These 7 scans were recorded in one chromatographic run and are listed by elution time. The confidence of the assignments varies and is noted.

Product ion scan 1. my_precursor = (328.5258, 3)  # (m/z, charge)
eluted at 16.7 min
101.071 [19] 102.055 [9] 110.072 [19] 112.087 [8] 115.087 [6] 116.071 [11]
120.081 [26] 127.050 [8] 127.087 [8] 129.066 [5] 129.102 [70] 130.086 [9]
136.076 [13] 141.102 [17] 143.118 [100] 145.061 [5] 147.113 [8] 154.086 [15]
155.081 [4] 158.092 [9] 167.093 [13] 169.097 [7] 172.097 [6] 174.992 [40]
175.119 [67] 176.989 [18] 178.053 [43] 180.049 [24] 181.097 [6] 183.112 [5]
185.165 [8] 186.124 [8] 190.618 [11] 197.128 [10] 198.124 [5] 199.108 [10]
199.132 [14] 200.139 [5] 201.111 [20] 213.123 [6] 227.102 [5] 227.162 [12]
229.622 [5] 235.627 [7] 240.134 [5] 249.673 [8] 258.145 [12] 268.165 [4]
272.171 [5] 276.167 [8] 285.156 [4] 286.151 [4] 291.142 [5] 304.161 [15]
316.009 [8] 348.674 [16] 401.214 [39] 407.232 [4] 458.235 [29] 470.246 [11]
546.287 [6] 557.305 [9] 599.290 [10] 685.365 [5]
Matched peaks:
m/z 175.119: y1 +R
m/z 304.161: y2 +E
m/z 401.214: y3 +P
m/z 201.111: y3^2+
m/z 458.235: y4 +G
m/z 229.622: y4^2+
m/z 557.305: y5 +V
m/z 685.365: y6 +Q
m/z 407.232: y7^2+ +K
m/z 158.092: y1-17
m/z 286.151: y2-18
m/z 141.102: b2-18^2+
m/z 143.118: a1
m/z 285.156: internal QVG
m/z 101.071: imm(Q)
m/z 102.055: imm(E)
m/z 112.087: imm(R-17)
Sequences that fit: {"(+57.02)-LKQVGPER": "90%"}
Precursor mass error: -0.4 ppm
Explained intensity: 39%

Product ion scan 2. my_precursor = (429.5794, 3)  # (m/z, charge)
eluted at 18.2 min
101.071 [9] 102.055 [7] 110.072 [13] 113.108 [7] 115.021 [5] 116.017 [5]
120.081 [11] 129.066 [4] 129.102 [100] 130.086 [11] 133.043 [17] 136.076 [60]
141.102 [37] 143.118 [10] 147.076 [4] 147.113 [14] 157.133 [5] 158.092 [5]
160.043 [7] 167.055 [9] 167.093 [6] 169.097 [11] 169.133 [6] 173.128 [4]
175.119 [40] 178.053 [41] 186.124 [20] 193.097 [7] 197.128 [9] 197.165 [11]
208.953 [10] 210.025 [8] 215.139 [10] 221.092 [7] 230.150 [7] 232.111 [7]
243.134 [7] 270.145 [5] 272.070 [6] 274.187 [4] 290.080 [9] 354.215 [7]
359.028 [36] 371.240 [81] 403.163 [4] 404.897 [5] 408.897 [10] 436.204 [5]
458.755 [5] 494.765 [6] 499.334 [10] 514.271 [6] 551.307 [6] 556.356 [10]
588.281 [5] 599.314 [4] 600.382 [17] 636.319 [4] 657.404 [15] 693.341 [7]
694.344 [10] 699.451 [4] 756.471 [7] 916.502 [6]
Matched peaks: -
Sequences that fit: none found

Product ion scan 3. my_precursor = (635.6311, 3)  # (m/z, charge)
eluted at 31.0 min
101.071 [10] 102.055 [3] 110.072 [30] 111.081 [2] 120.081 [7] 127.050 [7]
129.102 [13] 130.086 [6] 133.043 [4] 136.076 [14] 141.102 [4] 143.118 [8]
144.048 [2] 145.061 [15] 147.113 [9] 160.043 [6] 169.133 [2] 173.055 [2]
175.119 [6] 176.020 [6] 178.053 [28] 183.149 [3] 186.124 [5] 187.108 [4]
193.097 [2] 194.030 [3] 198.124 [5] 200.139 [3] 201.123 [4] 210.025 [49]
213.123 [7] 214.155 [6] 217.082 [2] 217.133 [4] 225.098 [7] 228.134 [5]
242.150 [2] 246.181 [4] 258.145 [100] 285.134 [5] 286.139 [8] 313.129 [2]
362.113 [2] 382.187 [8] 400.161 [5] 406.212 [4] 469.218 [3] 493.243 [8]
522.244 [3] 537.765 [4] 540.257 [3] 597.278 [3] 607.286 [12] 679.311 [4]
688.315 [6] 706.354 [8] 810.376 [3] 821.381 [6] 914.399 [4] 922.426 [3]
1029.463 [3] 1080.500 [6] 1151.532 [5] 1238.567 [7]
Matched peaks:
m/z 147.113: y1 +K
m/z 246.181: y2 +V
m/z 406.212: y3 +C(+57.02)
m/z 493.243: y4 +S
m/z 607.286: y5 +N
m/z 706.354: y6 +V
m/z 821.381: y7 +D
m/z 922.426: y8 +T
m/z 1080.500: y10 +GT
m/z 1151.532: y11 +A
m/z 1238.567: y12 +S
m/z 688.315: y13^2+ +H
m/z 810.376: y15^2+ +PF
m/z 173.055: b1 +(+57.02)-D
m/z 286.139: b2 +L
m/z 129.102: y1-18
m/z 130.086: y1-17
m/z 679.311: y13-18^2+
m/z 145.061: a1
m/z 258.145: a2
m/z 217.082: internal TD
m/z 225.098: internal HS
m/z 285.134: internal FH
m/z 362.113: internal NSC(+57.02)
m/z 382.187: internal PFH
m/z 469.218: internal PFHS
m/z 540.257: internal PFHSA
m/z 597.278: internal PFHSAG
m/z 110.072: imm(H)
m/z 120.081: imm(F)
m/z 133.043: imm(C(cam))
Sequences that fit: {"(+57.02)-DLPFHSAGTTDVNSC(+57.02)VK": "85%", "D(+57.02)LPFHSAGTTDVNSC(+57.02)VK": "5%"}
The fragments leave the site open.
Precursor mass error: -1.0 ppm
Explained intensity: 58%

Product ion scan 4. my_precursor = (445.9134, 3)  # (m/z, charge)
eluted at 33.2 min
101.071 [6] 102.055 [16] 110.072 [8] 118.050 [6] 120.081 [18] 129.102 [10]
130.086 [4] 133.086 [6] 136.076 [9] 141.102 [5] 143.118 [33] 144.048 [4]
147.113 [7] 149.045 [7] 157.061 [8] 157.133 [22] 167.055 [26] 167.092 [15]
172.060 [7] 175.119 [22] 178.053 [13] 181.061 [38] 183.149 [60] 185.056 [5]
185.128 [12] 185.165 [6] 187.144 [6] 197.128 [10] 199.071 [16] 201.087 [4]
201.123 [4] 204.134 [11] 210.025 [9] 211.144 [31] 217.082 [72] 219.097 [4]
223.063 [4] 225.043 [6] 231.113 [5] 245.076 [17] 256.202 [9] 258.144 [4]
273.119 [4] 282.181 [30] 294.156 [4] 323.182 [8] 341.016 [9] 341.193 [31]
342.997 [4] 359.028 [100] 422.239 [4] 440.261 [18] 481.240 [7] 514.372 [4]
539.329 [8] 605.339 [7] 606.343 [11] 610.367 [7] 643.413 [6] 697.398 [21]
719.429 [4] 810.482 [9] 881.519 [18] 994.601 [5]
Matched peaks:
m/z 147.113: y1 +K
m/z 341.193: y2 +H(+57.02)
m/z 440.261: y3 +V
m/z 539.329: y4 +V
m/z 610.367: y5 +A
m/z 697.398: y6 +S
m/z 810.482: y7 +L
m/z 881.519: y8 +A
m/z 994.601: y9 +L
m/z 245.076: b2 +DE
m/z 129.102: y1-18
m/z 130.086: y1-17
m/z 323.182: y2-18
m/z 217.082: a2
m/z 258.144: internal SAV
m/z 282.181: internal PLA
m/z 102.055: imm(E)
m/z 110.072: imm(H)
Sequences that fit: {"DEPLALSAVVH(+57.02)K": "75%", "something unlisted": "25%"}

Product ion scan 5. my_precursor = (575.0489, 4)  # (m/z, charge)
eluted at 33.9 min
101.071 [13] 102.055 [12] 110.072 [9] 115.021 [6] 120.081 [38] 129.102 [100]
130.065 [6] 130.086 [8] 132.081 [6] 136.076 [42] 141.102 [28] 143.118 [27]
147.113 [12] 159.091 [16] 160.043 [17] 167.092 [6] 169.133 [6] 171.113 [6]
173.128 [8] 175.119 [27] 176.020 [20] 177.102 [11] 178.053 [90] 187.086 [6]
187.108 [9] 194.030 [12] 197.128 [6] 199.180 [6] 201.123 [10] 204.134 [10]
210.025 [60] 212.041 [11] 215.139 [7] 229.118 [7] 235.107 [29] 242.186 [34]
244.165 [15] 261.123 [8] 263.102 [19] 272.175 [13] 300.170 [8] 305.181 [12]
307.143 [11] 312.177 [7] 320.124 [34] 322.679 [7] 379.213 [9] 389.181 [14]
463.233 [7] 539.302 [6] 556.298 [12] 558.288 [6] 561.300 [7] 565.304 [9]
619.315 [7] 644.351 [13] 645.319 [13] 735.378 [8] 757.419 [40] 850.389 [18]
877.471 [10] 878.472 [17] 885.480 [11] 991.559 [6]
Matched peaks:
m/z 147.113: y1 +K
m/z 244.165: y2 +P
m/z 187.108: y3^2+ +E
m/z 558.288: y5 +GQ
m/z 645.319: y6 +S
m/z 171.113: b2 +AV
m/z 556.298: b9^2+
m/z 129.102: y1-18
m/z 130.086: y1-17
m/z 143.118: a2
m/z 101.071: imm(Q)
m/z 102.055: imm(E)
m/z 110.072: imm(H)
m/z 136.076: imm(Y)
Sequences that fit: {"AVH(+57.02)KVNLYEVEVDVSGQEPK": "25%", "(+57.02)-AVHKVNLYEVEVDVSGQEPK": "5%", "something unlisted": "70%"}
The fragments leave the site open.

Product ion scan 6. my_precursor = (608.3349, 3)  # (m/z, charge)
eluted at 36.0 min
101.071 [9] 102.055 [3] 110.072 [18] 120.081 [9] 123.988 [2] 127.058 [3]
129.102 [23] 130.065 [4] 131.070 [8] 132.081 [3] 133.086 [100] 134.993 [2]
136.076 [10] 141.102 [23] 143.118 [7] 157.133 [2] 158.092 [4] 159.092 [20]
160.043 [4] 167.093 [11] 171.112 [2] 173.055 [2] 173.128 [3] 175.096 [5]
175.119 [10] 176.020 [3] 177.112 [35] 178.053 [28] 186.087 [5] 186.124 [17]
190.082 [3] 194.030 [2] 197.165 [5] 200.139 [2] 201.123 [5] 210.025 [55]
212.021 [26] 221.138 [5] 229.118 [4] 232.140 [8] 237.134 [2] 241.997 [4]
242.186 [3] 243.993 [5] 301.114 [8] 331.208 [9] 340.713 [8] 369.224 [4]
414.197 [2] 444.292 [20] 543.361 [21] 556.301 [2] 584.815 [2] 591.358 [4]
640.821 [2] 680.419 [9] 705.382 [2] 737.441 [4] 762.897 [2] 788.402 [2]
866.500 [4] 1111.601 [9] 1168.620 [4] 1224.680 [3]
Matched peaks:
m/z 175.119: y1 +R
m/z 232.140: y2 +G
m/z 331.208: y3 +V
m/z 444.292: y4 +I
m/z 543.361: y5 +V
m/z 680.419: y6 +H
m/z 340.713: y6^2+
m/z 866.500: y7 +W
m/z 1111.601: y10 +GST
m/z 556.301: y10^2+
m/z 1224.680: y11 +L
m/z 705.382: y13^2+ +GQ
m/z 762.897: y14^2+ +D
m/z 186.124: b1 +(+57.02)-K
m/z 640.821: b11^2+
m/z 158.092: y1-17
m/z 141.102: b2-18^2+
m/z 301.114: internal DGQ
m/z 414.197: internal LDGQ
m/z 101.071: imm(Q)
m/z 110.072: imm(H)
m/z 159.092: imm(W)
Sequences that fit: {"(+57.02)-KLDGQLGSTWHVIVGR": "50%", "K(+57.02)LDGQLGSTWHVIVGR": "10%", "KLD(+57.02)GQLGSTWHVIVGR": "5%", "something unlisted": "35%"}
The fragments leave the site open.

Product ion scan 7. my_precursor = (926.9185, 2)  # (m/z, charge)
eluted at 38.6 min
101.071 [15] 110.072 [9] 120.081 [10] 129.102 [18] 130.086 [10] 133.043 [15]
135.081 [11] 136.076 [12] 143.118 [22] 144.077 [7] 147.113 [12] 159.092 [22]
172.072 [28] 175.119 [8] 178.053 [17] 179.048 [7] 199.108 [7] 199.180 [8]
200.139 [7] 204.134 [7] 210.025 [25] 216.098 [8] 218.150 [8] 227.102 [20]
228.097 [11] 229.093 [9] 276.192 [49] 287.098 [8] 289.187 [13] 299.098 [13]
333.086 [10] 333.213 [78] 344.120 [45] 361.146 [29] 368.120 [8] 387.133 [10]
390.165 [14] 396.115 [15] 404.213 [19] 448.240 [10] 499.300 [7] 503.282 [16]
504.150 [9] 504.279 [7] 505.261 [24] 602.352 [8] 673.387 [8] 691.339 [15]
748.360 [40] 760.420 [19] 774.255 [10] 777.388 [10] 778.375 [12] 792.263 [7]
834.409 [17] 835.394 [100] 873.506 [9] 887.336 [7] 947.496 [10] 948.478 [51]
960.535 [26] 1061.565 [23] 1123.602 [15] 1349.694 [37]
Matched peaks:
m/z 147.113: y1 +K
m/z 218.150: y2 +A
m/z 289.187: y3 +A
m/z 404.213: y4 +D
m/z 503.282: y5 +V
m/z 602.352: y6 +V
m/z 673.387: y7 +A
m/z 760.420: y8 +S
m/z 873.506: y9 +L
m/z 960.535: y10 +S
m/z 1123.602: y11 +Y
m/z 1349.694: y13 +PE
m/z 172.072: b2 +(+57.02)-GG
m/z 229.093: b3 +G
m/z 344.120: b4 +D
m/z 504.150: b5 +C(+57.02)
m/z 129.102: y1-18
m/z 130.086: y1-17
m/z 200.139: y2-18
m/z 144.077: a2
m/z 333.086: internal GDC(+57.02)
m/z 387.133: internal C(+57.02)PE
m/z 390.165: internal PEY
m/z 133.043: imm(C(cam))
m/z 136.076: imm(Y)
Sequences that fit: {"(+57.02)-GGGDC(+57.02)PEYSLSAVVDAAK": "75%", "something unlisted": "25%"}

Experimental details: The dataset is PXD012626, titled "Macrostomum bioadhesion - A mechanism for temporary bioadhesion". organism=Macrostomum lignano. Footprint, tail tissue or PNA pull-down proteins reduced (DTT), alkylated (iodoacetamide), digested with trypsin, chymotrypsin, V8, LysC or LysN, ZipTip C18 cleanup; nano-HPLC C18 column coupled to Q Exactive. Experimental condition: strain: DV1; material: adhesive footprints. Proteins were subjected to digestion with trypsin. These are HCD spectra acquired on Q Exactive.